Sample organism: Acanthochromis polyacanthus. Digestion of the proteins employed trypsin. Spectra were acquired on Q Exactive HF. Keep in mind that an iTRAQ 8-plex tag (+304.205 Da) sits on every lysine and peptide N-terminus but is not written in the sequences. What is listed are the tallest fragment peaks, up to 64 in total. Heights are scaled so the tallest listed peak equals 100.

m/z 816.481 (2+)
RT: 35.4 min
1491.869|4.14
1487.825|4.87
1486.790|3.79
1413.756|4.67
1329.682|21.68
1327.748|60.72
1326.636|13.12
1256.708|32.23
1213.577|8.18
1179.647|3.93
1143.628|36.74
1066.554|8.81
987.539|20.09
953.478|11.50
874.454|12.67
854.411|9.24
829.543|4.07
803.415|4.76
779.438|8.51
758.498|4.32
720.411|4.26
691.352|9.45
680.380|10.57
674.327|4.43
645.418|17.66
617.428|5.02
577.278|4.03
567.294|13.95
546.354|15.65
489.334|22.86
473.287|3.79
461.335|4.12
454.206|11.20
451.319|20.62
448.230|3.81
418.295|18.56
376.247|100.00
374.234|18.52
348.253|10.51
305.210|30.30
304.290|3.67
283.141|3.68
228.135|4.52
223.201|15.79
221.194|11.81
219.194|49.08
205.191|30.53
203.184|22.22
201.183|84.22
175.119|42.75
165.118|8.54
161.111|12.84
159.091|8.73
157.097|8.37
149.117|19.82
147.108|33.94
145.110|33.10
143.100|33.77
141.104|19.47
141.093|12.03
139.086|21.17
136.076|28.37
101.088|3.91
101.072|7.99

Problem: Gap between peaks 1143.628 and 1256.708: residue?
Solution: Peak-to-peak difference 113.080; matches leucine or isoleucine (L/I), residue mass 113.084.

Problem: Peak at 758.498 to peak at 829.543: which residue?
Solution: The interval measures 71.045 and matches alanine (A), residue mass 71.037.

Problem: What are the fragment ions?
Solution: 175.119 -> y1, 448.230 -> y3, 803.415 -> y6, 874.454 -> y7, 987.539 -> y8, 1143.628 -> y10, 1256.708 -> y11, 376.247 -> b1, 489.334 -> b2, 546.354 -> b3, 645.418 -> b4, 758.498 -> b5, 829.543 -> b6, 348.253 -> a1, 461.335 -> a2, 617.428 -> a4, 101.072 -> imm(Q), 159.091 -> imm(W), 305.210 -> cleaved tag

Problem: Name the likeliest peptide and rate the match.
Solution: ALGVLAQQVWSR, probability 99%

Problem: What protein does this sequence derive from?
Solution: Citrate synthase (A0A3Q1FPA7), residues 448 to 459; the same sequence is also encoded elsewhere (other genes: 1).

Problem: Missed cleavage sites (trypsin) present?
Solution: Missed cleavages: none.

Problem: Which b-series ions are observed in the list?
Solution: b1, b2, b3, b4, b5 and b6.

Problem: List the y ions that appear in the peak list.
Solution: y1, y3, y6, y7, y8, y10 and y11.